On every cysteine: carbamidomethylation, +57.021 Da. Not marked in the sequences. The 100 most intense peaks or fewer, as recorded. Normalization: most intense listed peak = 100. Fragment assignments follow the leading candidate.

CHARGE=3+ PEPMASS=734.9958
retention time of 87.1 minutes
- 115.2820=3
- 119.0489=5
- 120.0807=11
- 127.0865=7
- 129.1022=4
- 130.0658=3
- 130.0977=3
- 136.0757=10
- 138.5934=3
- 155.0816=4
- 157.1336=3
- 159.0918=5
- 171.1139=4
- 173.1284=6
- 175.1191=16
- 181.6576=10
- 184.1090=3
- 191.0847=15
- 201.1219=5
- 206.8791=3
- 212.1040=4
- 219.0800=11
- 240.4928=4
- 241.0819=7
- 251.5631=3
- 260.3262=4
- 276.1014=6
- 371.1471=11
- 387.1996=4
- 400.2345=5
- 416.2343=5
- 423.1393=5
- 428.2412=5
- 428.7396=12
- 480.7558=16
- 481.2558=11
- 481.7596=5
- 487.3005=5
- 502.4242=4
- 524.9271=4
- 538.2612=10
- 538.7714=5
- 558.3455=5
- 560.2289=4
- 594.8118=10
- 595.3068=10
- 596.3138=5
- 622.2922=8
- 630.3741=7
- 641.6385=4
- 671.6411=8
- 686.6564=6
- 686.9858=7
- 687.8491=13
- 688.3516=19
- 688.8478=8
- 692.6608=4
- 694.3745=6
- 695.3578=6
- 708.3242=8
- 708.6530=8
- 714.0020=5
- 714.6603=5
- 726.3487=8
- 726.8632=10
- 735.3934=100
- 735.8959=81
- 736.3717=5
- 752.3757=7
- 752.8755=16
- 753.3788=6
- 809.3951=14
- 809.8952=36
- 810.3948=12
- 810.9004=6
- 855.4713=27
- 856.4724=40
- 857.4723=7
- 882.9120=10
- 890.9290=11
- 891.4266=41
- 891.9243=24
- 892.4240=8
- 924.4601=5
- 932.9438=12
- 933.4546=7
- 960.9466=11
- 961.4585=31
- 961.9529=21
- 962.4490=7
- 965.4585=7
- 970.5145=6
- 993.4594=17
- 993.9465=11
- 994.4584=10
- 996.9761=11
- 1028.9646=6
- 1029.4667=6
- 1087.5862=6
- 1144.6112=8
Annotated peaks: 120.0807 -> imm. F | 136.0757 -> imm. Y | 155.0816 -> b2-CH4SO | 159.0918 -> imm. W | 175.1191 -> y1 | 191.0847 -> a2 | 212.1040 -> b3-CH4SO | 219.0800 -> b2 | 276.1014 -> b3 | 400.2345 -> y4 | 416.2343 -> y8++ | 423.1393 -> b4 | 480.7558 -> y9++ | 481.2558 -> y9++ isotope | 481.7596 -> y9++ 2nd isotope | 538.2612 -> y10++ | 594.8118 -> y11++ | 687.8491 -> y12++ | 688.3516 -> y12++ isotope | 688.8478 -> y12++ 2nd isotope | 752.3757 -> y13++ | 809.3951 -> y14++ | 890.9290 -> y15++
Match: M(ox)AGM(ox)YNEWLDEGFARPGAR
Confidence in the match: 0.99
Modifications: oxidation on M1 and oxidation on M4
Formula: C95H139N27O30S2
Mass error: +1.5 ppm
Intensity explained: 20%
Bonds covered: 12 of 18
Protein match: Putative coenzyme F420-dependent oxidoreductase Rv3520c (Rv3520c, O53565)
Protein's organism: Mycobacterium tuberculosis
Residues whose order the peaks leave open: M1-A2, G12-R15, P16-A18

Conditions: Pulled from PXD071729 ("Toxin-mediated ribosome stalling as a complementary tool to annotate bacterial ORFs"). The sample was prepared from Mycobacterium tuberculosis H37Rv. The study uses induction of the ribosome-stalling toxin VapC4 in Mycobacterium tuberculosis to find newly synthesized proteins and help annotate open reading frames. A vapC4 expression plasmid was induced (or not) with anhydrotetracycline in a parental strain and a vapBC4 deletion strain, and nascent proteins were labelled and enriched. Protease for the digest: trypsin. Spectra were acquired on Orbitrap Eclipse.